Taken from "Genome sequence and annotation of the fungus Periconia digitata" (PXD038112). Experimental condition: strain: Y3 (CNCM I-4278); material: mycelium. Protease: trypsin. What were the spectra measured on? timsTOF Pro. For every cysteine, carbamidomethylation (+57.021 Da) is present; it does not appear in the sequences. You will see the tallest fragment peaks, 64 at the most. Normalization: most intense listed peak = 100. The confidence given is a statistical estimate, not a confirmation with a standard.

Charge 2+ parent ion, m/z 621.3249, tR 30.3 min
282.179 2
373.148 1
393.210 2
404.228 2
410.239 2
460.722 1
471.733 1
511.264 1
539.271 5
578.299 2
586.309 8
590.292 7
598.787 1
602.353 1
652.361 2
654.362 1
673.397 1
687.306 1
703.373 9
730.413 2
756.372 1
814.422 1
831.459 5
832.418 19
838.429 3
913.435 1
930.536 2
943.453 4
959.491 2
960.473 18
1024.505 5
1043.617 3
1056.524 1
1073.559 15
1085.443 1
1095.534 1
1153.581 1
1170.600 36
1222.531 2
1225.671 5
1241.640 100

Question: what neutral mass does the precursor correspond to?
1240.635 Da, obtained as 2 × (m/z − 1.00728).

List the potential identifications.
APLQELGEWAK
Assignment confidence: 0.99

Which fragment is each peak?
y3 = 404.228, y5 = 590.292, y6 = 703.373, y7 = 832.418, y8 = 960.473, y9 = 1073.559, y10 = 1170.600, b3 = 282.179, b4 = 410.239, b6 = 652.361, b8 = 838.429, b9 = 1024.505, b10 = 1095.534, y8-NH3 = 943.453, y8-H2O++ = 471.733, y9-NH3 = 1056.524, y10-NH3 = 1153.581, b4-NH3 = 393.210, precursor = 1241.640, int(GEW) = 373.148

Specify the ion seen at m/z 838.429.
The m/z 838.429 peak is b8, meaning the first 8 residues (APLQELGE), charge 1+.

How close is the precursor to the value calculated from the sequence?
Calc. m/z 621.3299, error -8.0 ppm.

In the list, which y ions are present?
y3, y5, y6, y7, y8, y9 and y10.